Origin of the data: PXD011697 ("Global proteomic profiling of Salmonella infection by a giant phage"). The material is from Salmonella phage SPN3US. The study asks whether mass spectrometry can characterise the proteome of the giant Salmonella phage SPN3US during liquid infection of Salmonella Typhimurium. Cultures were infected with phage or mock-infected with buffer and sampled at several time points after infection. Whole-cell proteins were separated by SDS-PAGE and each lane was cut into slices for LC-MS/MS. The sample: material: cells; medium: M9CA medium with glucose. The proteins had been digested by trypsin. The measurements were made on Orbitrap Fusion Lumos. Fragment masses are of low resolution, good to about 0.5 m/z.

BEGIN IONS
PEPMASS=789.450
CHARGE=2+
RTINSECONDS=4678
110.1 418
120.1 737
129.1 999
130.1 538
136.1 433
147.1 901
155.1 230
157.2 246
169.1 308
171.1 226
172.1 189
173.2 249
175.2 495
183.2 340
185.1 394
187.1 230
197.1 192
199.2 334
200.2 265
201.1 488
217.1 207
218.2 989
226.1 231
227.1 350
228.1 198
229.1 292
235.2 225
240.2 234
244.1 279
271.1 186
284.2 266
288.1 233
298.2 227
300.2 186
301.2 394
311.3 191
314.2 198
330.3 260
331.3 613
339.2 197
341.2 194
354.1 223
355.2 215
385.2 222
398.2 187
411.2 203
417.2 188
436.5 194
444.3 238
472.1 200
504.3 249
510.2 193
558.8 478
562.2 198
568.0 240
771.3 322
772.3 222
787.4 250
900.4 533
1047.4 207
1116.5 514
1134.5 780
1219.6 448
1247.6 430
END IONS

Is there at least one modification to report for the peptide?
None.

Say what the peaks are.
y1 = 147.1, y2 = 218.2, y3 = 331.3, y4 = 444.3, b2 = 201.1, b4 = 472.1, b7 = 787.4, b8 = 900.4, b9 = 1047.4, b10 = 1134.5, b10++ = 568.0, b11 = 1247.6, y1-H2O = 129.1, y3-NH3 = 314.2, b2-H2O = 183.2, b3-H2O = 298.2, b10-H2O = 1116.5, a2 = 173.2, a3 = 288.1, immonium F = 120.1

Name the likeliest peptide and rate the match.
- LSDREVSLFSILAK (very strong)

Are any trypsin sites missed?
1 altogether: after R4.

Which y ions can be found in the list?
y1, y2, y3 and y4.